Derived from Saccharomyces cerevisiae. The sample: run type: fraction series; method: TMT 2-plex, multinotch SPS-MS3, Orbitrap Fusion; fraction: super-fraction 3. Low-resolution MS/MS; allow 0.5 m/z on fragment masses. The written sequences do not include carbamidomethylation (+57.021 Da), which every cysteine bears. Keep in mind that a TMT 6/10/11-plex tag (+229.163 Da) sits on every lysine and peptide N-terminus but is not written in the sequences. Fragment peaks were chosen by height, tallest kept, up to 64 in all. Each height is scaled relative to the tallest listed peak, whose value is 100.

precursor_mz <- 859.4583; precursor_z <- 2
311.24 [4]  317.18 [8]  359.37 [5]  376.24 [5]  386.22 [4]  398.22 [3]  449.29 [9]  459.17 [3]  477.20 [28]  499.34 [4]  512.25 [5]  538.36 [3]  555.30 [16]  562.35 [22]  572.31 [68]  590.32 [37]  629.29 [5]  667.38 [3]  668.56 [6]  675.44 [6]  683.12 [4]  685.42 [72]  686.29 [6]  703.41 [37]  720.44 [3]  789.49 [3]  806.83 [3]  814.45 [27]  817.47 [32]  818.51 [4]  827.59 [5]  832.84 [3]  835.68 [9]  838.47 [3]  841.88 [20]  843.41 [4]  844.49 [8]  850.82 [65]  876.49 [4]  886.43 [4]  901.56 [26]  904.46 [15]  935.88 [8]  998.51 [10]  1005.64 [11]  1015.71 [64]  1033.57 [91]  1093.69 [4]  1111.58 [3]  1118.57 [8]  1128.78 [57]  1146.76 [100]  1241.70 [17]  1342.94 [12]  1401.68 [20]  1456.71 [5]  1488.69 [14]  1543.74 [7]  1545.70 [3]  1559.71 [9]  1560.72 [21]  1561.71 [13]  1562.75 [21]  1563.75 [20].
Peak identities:
- 317.18: b1
- 376.24: y3
- 449.29: a2
- 459.17: b2-H2O
- 477.20: b2
- 499.34: y9-H2O^2
- 555.30: y5-NH3
- 562.35: a3
- 572.31: y5
- 590.32: b3
- 667.38: y6-H2O
- 675.44: a4
- 685.42: y6
- 686.29: y6 isotope
- 703.41: b4
- 789.49: a5
- 814.45: y7
- 817.47: b5
- 818.51: b5 isotope
- 850.82: prec-H2O^2
- 876.49: a6
- 886.43: b6-H2O
- 901.56: y8
- 904.46: b6
- 998.51: y9-NH3
- 1015.71: y9
- 1033.57: b7
- 1111.58: y10-NH3
- 1118.57: a8
- 1128.78: y10
- 1146.76: b8
- 1241.70: y11
- 1401.68: y12
- 1456.71: b11
- 1543.74: b12
ID: SCILNSELPVNSR (prob. 99%)
Theoretical neutral mass: 1716.9032 Da
Mass error: -0.6 ppm
Organism: Saccharomyces cerevisiae
Order taken from the database: P9-V10